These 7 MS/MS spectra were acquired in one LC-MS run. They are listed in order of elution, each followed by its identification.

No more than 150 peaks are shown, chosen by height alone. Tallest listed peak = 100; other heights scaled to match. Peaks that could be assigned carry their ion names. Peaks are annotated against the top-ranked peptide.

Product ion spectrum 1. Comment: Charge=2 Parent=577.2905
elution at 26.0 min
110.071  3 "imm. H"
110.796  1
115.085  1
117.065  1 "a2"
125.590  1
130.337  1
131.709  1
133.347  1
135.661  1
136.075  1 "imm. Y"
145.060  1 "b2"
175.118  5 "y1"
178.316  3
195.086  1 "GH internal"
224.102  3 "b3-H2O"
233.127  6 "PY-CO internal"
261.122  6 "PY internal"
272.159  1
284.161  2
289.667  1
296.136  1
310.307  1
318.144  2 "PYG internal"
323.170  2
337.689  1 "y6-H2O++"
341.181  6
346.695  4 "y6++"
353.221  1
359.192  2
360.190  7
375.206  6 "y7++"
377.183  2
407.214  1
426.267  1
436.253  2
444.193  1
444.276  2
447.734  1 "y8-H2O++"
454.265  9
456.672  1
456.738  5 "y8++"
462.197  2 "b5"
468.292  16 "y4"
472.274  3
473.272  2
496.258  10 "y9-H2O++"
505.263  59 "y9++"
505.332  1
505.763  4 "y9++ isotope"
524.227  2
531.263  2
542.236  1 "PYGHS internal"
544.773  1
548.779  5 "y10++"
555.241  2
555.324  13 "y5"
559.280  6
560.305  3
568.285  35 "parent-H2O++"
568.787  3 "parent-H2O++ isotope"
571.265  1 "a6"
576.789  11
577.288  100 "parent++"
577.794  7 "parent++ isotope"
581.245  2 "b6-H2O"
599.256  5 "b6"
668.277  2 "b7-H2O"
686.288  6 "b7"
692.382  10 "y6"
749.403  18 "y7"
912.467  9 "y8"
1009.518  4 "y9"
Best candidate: GSPYGHSPPVR
Confidence: 99%
Error: -1.0 ppm

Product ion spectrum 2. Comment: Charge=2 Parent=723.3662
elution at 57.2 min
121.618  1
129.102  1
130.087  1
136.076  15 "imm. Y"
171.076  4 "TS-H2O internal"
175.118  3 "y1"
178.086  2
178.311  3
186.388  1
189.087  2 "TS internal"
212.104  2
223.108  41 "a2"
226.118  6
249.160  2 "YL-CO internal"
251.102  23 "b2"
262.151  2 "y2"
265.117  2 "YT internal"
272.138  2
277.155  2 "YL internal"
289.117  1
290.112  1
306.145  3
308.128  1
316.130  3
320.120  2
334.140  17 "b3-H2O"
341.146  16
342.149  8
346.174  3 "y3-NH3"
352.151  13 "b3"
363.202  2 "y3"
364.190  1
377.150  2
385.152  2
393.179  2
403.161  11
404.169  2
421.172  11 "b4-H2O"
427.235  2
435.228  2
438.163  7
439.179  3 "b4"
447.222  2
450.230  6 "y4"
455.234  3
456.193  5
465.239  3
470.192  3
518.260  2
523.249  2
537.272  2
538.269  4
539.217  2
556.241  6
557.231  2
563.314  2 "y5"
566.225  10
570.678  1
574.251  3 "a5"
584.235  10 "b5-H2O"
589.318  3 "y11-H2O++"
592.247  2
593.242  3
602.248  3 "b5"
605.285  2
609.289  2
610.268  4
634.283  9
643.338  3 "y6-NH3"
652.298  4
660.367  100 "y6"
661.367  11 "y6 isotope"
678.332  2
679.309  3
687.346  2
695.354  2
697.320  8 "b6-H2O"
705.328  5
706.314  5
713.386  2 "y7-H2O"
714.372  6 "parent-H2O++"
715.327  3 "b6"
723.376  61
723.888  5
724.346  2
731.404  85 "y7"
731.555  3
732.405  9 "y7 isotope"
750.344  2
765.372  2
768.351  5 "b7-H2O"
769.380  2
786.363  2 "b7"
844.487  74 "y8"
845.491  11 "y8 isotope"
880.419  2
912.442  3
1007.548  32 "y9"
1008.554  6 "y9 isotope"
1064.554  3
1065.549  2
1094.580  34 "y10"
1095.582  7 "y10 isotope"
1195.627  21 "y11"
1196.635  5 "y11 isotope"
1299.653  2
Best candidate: SYTSYLAPISTSR
Confidence: 99%
Error: -1.4 ppm

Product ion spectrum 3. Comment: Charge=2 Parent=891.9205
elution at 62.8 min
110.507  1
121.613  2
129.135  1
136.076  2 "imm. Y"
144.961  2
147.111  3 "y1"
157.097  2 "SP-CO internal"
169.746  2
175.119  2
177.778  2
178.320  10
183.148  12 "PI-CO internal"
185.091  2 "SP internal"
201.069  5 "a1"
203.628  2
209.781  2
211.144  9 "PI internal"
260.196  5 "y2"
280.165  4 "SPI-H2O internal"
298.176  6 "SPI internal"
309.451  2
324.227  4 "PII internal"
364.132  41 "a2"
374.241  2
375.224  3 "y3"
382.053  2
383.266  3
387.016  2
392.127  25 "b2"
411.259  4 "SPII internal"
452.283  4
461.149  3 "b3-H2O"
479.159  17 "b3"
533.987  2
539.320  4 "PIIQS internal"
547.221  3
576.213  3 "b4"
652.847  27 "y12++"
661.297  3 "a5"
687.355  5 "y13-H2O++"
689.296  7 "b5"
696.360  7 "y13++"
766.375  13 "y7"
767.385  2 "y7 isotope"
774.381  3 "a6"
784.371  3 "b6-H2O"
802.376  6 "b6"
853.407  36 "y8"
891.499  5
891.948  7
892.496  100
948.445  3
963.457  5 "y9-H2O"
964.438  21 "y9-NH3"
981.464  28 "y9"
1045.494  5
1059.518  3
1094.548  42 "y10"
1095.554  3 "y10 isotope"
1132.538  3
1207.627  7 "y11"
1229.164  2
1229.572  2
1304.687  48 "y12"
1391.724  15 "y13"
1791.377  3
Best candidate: C(+125.05)YSPIIQSGGNYDLK
Confidence: 99%
Error: -1.7 ppm

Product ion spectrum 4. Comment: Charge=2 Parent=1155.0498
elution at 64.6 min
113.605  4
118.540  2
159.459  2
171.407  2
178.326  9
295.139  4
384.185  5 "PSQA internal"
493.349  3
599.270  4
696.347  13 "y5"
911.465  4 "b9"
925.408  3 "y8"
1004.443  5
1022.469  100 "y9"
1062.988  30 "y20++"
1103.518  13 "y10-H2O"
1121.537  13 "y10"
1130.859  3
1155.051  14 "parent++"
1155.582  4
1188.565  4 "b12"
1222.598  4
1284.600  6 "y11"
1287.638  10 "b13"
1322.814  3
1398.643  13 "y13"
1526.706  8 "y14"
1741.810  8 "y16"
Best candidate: ALPSQASQQGGYVPGGDWTFSR
Confidence: 90%
Error: -1.0 ppm

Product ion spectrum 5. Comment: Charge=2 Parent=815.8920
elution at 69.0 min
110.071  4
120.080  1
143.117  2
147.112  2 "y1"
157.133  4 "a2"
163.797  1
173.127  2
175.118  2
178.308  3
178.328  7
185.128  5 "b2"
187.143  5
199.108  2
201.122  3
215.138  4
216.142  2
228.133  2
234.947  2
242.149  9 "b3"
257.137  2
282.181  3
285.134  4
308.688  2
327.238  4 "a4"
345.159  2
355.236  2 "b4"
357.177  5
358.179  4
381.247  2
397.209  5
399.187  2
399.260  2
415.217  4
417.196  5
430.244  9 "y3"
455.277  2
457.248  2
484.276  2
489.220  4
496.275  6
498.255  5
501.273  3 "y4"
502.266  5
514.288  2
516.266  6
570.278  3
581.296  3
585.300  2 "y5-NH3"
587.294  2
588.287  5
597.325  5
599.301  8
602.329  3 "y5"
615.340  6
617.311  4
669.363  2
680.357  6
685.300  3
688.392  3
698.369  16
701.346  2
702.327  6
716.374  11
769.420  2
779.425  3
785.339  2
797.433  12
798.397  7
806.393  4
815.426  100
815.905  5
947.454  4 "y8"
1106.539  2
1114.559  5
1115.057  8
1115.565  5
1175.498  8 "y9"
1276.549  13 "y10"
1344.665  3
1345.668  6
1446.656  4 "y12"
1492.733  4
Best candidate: LAGLTC(+125.05)TEDTAPWK
Confidence: 99%
Error: -0.9 ppm

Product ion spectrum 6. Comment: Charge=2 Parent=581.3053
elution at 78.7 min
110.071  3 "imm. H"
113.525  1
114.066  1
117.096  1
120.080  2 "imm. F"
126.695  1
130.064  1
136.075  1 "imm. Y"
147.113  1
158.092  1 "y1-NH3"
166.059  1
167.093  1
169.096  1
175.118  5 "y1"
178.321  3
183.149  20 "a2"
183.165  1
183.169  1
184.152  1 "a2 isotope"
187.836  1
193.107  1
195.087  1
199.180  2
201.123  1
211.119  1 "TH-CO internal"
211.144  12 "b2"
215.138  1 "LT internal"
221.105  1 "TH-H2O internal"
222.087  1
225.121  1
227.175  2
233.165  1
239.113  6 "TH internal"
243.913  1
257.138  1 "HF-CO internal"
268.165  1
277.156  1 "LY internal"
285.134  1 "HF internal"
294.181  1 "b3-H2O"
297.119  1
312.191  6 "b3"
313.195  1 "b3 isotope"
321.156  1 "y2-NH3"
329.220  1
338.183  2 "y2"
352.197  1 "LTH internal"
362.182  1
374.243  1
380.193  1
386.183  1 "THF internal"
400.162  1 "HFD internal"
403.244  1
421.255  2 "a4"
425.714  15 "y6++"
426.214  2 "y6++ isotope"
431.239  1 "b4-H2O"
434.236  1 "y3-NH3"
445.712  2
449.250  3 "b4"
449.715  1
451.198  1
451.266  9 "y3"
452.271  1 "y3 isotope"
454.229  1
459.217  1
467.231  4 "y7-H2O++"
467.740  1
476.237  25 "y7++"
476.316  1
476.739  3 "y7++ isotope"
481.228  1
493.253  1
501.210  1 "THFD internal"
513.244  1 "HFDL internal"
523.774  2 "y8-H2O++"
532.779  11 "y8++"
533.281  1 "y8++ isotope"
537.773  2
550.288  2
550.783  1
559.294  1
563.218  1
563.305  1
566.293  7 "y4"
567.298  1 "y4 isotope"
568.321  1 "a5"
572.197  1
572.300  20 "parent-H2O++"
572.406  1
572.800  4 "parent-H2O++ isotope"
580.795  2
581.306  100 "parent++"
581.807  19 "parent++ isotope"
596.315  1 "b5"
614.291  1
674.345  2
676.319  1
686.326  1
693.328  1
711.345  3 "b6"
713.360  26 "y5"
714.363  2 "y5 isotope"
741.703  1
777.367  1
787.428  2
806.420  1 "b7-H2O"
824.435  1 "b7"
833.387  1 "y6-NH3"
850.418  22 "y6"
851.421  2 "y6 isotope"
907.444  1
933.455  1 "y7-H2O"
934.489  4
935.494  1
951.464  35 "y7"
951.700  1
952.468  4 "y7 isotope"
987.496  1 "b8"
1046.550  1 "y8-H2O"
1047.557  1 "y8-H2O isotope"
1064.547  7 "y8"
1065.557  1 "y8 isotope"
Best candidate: PLTHFDLYR
Confidence: 99%
Error: -1.5 ppm

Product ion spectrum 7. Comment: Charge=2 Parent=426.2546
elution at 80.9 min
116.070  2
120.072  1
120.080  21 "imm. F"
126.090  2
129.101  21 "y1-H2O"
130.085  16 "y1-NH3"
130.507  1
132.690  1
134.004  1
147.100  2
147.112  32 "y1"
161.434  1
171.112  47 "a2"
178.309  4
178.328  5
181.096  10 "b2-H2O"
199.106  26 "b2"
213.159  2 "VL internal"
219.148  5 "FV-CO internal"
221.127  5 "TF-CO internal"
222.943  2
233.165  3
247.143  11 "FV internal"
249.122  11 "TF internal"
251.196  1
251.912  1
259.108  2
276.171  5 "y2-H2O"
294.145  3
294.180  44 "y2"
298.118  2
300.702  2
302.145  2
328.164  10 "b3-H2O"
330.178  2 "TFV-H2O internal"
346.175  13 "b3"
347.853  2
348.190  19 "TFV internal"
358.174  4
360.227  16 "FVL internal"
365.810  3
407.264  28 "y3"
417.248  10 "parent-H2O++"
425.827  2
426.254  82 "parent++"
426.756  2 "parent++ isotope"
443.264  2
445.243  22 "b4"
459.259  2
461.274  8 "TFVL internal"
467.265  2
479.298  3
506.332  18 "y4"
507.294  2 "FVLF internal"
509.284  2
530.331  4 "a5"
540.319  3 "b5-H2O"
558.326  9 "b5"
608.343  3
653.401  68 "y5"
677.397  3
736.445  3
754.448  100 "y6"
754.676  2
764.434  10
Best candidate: PTFVLFK
Confidence: 99%
Error: -0.7 ppm

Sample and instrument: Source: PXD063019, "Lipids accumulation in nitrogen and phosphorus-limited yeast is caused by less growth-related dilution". The study covers Yarrowia lipolytica and Rhodotorula toruloides. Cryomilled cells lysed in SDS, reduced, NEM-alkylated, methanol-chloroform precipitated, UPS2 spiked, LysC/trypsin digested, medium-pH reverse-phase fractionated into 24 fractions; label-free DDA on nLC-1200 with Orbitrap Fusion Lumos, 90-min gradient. Sample details: strain: IFO0880; material: cells; method: label-free data-dependent acquisition, Orbitrap Fusion Lumos. Protease used: trypsin. The peptide ions were fragmented by HCD.